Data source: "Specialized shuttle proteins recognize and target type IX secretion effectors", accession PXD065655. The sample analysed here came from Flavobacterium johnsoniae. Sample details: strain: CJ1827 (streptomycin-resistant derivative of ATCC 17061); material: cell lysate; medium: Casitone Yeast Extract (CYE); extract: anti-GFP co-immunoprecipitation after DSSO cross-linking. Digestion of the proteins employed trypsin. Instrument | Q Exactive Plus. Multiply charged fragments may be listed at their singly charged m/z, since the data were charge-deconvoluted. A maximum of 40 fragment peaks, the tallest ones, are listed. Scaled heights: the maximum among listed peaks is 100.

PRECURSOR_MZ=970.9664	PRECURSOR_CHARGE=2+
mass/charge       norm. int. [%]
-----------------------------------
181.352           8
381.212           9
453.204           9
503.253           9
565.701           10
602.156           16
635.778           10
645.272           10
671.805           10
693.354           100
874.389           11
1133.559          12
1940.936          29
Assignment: DQSGKEEVFLDPNTFSK
Confidence: 0.90
Molecular formula: C85H129N21O31; Precursor error: +1.0 ppm; Matched intensity: 54%; Bonds covered: 4 of 16; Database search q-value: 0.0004; Source protein: prolyl oligopeptidase (SAMN05444388_101632, A0A1M5GZK3); Measured neutral mass: 1939.918 Da; Order taken from the database: D1-E6, E7-L10, P12-T14, F15-K17
Peaks accounted for: 381.212 = y(3) +FSK, 693.354 = y(6) +PNT, 645.272 = b(6), 1133.559 = b(10)